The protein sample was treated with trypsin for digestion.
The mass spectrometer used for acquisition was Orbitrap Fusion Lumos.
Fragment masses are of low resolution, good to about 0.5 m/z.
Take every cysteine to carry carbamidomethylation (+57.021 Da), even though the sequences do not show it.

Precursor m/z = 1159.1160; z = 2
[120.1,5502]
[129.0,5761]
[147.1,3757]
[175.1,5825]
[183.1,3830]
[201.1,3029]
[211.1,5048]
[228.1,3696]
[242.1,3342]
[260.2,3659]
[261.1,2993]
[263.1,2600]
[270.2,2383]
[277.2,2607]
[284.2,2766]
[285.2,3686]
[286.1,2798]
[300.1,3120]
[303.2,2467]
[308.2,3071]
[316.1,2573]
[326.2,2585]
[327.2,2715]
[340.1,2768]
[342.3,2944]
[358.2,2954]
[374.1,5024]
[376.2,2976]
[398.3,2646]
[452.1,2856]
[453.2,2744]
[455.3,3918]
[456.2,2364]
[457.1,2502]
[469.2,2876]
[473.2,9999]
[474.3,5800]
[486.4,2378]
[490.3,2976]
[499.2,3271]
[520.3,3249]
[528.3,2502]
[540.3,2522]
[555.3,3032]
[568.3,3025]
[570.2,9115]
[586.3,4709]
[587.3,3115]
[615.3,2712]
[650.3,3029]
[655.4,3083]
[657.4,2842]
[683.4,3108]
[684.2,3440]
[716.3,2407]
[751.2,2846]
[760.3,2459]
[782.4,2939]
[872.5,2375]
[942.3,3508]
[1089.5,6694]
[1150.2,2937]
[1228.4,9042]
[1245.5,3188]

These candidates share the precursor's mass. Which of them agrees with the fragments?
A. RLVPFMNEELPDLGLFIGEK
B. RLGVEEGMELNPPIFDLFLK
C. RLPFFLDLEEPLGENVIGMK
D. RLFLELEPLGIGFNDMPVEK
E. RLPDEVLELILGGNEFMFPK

RLGVEEGMELNPPIFDLFLK, option B. Match counts for b and y ions: 3 for A, 11 for B, 2 for C, 2 for D and 5 for E.

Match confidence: 0.99
Peaks accounted for: 120.1 = immonium F, 129.0 = a1 or y1-18, 147.1 = y1, 242.1 = a2 or y2-18, 260.2 = y2, 270.2 = b2, 327.2 = b3, 398.3 = a4, 520.3 = y4, 555.3 = b5, 684.2 = b6, 782.4 = y6, 1089.5 = y9, 1150.2 = p-18(2+), 1228.4 = b11